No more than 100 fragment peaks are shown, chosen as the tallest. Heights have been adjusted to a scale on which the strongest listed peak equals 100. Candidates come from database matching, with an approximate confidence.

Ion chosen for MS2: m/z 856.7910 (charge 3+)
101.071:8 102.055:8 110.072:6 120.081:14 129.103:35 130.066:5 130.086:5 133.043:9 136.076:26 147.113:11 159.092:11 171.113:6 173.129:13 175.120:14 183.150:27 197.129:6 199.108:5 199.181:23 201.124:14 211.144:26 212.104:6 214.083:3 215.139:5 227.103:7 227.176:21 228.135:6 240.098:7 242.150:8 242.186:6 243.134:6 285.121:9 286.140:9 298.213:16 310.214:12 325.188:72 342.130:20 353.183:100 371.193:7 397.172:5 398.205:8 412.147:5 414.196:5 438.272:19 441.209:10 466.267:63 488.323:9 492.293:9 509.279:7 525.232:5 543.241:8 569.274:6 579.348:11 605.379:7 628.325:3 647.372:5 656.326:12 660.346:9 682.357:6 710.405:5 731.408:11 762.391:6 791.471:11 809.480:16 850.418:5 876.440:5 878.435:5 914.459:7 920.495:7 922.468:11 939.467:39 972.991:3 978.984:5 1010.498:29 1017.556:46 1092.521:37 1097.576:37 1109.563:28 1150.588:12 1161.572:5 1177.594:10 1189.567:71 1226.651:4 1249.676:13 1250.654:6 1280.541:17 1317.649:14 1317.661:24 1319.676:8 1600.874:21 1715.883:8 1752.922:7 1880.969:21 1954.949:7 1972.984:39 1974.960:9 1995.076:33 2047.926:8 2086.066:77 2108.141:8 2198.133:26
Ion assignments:
147.113 → y1
441.209 → y3
569.274 → y4
682.357 → y5
939.467 → y8
1010.498 → y9
1109.563 → y10
660.346 → y12²⁺
762.391 → y21³⁺
227.176 → b2
710.405 → b7
809.480 → b8
1150.588 → b11
1249.676 → b12
129.103 → y1-H2O
130.086 → y1-NH3
1092.521 → y10-NH3
791.471 → b8-H2O
1017.556 → b10-H2O
199.181 → a2
228.135 → int(VAG)
310.214 → int(VPI)
342.130 → int(PED)
353.183 → int(EIQ-H2O)
371.193 → int(EIQ)
438.272 → int(PIVAG)
101.071 → Imm-Q
102.055 → Imm-E
136.076 → Imm-Y
Best candidate: LIGPSIEVPEDVPIVAGAEIQYMK (prob. 0.99)
Modified residues: none; Chemical formula: C117H190N26O36S; Calculated monoisotopic mass: 2567.3557 Da; Error: -1.8 ppm; Share of listed intensity explained: 37%; Cleavages seen: 13 of 23; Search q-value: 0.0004; Protein match: Retrotransposon hot spot (RHS) protein, putative (3B10.5, Q584N8); Protein's organism: Trypanosoma brucei; Measured neutral mass: 2567.351 Da; Order taken from the database: P4-E7, P9-D11, P13-I14, G17-E19, Y22-M23

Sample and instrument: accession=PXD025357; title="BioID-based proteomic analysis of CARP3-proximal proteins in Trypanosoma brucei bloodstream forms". Sample origin: Trypanosoma brucei. Recorded for this sample: material: cells; time: bloodstream form. Digestion was done with trypsin. The mass spectrometer was Q Exactive. Fragment m/z values are singly charged equivalents where a charge could be assigned, and as recorded otherwise.